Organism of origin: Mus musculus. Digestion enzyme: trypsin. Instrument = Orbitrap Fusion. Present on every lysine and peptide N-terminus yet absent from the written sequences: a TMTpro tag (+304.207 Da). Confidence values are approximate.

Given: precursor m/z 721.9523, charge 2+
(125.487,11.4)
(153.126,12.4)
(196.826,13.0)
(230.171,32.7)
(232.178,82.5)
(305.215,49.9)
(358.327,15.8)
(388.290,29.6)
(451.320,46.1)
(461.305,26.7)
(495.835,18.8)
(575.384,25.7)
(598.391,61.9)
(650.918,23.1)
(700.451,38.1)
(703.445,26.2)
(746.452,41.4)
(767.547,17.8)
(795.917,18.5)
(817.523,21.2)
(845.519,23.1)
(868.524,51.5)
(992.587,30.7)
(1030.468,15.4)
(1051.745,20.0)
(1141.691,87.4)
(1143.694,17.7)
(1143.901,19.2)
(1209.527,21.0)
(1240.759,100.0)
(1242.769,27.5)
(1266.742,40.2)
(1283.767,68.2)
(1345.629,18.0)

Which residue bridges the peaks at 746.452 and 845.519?
The residue mass of valine (V) is 99.068, which matches the gap of 99.067.

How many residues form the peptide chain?
7 residues long.

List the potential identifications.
{"DARVVFK": "strong, 85%"}

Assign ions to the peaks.
451.320 is y(1); 598.391 is y(2); 746.452 is b(4); 845.519 is b(5); 992.587 is b(6); 817.523 is a(5); 305.215 is cleaved tag

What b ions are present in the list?
b4, b5 and b6.

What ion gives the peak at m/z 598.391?
The ion at m/z 598.391 is y(2), corresponding to the last 2 residues (FK), charge 1+.